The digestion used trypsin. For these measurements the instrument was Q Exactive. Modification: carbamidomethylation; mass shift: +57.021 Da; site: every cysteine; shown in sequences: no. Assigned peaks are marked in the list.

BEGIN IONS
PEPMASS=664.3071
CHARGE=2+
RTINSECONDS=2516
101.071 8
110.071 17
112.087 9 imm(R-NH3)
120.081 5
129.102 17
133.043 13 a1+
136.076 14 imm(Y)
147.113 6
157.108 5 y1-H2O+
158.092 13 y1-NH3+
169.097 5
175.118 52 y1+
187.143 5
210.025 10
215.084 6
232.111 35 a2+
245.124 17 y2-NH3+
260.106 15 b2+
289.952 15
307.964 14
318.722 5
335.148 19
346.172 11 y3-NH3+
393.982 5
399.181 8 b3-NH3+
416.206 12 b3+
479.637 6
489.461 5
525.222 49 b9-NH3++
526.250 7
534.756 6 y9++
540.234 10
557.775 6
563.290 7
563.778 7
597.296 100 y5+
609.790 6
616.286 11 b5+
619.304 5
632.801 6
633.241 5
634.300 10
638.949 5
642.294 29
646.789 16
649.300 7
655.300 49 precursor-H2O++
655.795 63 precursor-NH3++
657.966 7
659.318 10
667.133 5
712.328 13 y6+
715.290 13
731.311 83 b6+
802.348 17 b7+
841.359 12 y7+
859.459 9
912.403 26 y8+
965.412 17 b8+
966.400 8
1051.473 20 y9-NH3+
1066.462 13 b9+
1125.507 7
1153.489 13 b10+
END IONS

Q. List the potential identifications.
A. {"CVRAEDAYTSR": 0.99}

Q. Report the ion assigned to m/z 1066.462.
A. m/z 1066.462 is due to b9+, that is, the first 9 residues (CVRAEDAYT), charge 1+.

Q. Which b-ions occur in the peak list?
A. b2, b3, b5, b6, b7, b8, b9 and b10.

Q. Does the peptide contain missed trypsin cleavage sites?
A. Missed cleavages: 1; C-terminal to R3.